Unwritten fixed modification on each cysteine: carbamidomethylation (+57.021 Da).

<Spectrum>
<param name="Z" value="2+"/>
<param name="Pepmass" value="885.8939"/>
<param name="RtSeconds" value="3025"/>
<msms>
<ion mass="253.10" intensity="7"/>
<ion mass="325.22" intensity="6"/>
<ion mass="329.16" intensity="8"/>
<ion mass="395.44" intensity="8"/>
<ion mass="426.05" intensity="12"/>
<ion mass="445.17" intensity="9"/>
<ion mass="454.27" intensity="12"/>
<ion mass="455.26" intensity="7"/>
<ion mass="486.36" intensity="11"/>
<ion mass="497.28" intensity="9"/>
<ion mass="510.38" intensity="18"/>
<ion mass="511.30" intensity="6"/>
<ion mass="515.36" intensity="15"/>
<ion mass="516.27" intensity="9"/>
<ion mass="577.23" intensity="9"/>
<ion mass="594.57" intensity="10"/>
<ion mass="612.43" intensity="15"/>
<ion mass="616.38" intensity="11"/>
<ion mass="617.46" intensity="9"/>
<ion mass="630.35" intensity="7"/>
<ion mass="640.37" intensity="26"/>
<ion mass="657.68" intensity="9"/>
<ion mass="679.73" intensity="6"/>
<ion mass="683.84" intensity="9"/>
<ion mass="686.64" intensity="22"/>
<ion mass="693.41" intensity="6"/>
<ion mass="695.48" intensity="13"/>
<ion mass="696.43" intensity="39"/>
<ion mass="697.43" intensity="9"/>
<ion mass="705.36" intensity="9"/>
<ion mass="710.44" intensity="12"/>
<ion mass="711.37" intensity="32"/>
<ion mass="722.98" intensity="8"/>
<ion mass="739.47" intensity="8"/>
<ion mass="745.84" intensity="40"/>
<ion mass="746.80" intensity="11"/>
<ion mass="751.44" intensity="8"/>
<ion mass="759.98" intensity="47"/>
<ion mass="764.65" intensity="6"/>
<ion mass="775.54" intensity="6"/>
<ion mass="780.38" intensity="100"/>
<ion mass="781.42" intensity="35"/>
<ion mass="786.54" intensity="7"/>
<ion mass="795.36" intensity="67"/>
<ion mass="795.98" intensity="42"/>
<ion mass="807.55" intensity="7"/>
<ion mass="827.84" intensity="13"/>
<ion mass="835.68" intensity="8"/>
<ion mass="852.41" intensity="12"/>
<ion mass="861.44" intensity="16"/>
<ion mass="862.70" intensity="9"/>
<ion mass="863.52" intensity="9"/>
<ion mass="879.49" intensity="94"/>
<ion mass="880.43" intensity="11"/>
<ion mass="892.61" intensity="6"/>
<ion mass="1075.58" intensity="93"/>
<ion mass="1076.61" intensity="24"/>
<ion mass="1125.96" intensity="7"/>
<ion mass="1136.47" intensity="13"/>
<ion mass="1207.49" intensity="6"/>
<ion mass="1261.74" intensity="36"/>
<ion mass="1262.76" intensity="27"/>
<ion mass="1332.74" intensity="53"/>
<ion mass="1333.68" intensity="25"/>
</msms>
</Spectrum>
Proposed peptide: FMDRDDVPVWAGEAY, probability 0.99
Chemical formula: C80H111N19O25S | Calculated monoisotopic mass: 1769.7719 Da | Mass error: +0.7 ppm | Backbone bonds with an ion: 8 of 14 | Taxon: Acanthamoeba castellanii | Measured neutral mass: 1769.773 Da | Stretches of unproven order: F1-D6, A14-Y15
Marked peaks: y(2) at 253.10, y(5) at 510.38, y(5) iso1 at 511.30, b(12)++ at 695.48, y(6) at 696.43, y(6) iso1 at 697.43, b(13)++ at 759.98, b(6) at 780.38, b(6) iso1 at 781.42, y(7) at 795.36, b(7)-H2O at 861.44, b(7) at 879.49, b(7) iso1 at 880.43, y(8) at 892.61, b(9) at 1075.58, b(9) iso1 at 1076.61, b(10) at 1261.74, b(10) iso1 at 1262.76, b(11) at 1332.74, b(11) iso1 at 1333.68

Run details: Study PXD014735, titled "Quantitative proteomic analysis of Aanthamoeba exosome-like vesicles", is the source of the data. The sample was sourced from Acanthamoeba castellanii. The peptides come from proteins digested with trypsin. Measured on LTQ Orbitrap (CID). Fragment m/z values are accurate only to about 0.5.